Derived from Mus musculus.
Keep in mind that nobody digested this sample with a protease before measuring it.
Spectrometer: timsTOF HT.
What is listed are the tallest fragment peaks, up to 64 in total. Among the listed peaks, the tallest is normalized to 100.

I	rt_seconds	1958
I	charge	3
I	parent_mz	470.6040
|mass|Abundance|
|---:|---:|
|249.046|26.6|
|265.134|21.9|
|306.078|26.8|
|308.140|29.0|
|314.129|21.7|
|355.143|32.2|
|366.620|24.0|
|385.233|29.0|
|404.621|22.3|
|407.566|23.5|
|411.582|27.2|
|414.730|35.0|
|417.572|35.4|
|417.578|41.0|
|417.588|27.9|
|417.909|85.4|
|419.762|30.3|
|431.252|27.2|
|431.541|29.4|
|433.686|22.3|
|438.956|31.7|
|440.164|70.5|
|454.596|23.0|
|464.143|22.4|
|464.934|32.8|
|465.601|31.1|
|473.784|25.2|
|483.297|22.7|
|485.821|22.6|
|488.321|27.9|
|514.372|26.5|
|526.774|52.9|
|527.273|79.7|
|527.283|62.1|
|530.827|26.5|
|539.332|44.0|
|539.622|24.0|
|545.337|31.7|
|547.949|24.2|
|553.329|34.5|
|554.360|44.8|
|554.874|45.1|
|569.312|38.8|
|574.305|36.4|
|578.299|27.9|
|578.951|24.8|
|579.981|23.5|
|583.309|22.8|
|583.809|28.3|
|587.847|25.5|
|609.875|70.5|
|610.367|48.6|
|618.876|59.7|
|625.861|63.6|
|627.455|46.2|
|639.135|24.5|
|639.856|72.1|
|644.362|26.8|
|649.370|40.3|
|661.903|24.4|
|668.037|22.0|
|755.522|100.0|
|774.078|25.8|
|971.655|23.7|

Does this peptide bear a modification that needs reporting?
Yes, the peptide is modified: acetylation on the N-terminus.

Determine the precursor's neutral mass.
From (m/z − 1.00728) × 3 we get 1408.790 Da.

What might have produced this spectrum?
[Acetyl]-MEHSKQIRILL
Assignment confidence: 0.99
Other contenders: nothing close

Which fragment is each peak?
440.164: b3 | 464.934: precursor-NH3+++ | 485.821: y8++ | 514.372: y4 | 526.774: b8++ | 554.360: y9++ | 574.305: b9-H2O++ | 583.309: b9++ | 583.809: b9++ iso1 | 609.875: y10-H2O++ | 610.367: y10-NH3++ | 618.876: y10++ | 627.455: y5 | 639.856: b10++ | 755.522: y6

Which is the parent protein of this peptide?
Glycogen debranching enzyme (Agl, F8VPN4), residues 1 to 11.

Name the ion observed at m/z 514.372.
That's y4 at m/z 514.372, in other words the last 4 residues (RILL), charge 1+.